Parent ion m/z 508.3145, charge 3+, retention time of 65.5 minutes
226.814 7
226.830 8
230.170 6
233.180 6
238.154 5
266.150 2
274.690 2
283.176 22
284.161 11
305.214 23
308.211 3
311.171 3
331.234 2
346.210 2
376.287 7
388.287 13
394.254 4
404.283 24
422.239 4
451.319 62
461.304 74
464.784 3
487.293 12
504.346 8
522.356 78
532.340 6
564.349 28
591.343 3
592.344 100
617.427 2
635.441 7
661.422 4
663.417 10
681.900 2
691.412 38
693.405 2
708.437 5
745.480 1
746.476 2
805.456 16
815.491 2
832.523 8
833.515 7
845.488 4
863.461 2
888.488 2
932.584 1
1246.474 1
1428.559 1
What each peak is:
  451.319 y1 +K[TMTpro]
  331.234 y3^2 +PL
  832.523 y5 +NG
  404.283 b1 +[TMTpro]-V
  691.412 b4 +VMG
  805.456 b5 +N
  815.491 y5-17
  376.287 a1
  663.417 a4
  305.214 whole tag
Putative peptide: [TMTpro]-VVMGNGPLK[TMTpro] [0.95]
Modified residues: a TMTpro tag on the N-terminus and a TMTpro tag on K9; Elemental formula: C56[13C]14H121N13[15N]4O17S; Calculated monoisotopic mass: 1521.9198 Da; Error: +1.2 ppm; Bond coverage: 5 of 8; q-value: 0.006; Source protein: UDP-N-acetylglucosamine 1-carboxyvinyltransferase (murA, Q6MRK7); Protein positions: 2-10; Precursor neutral mass: 1521.922 Da

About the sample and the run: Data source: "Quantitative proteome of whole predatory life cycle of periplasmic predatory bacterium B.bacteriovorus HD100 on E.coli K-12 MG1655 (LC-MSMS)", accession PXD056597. Origin (species): Bdellovibrio bacteriovorus HD100. Experimental condition: strain: HD100 and K-12 MG1655; material: cell pellet; genotype: wild type; medium: Ca/HEPES buffer. Proteins were cut into peptides with trypsin. Instrument of acquisition: Orbitrap Fusion Lumos.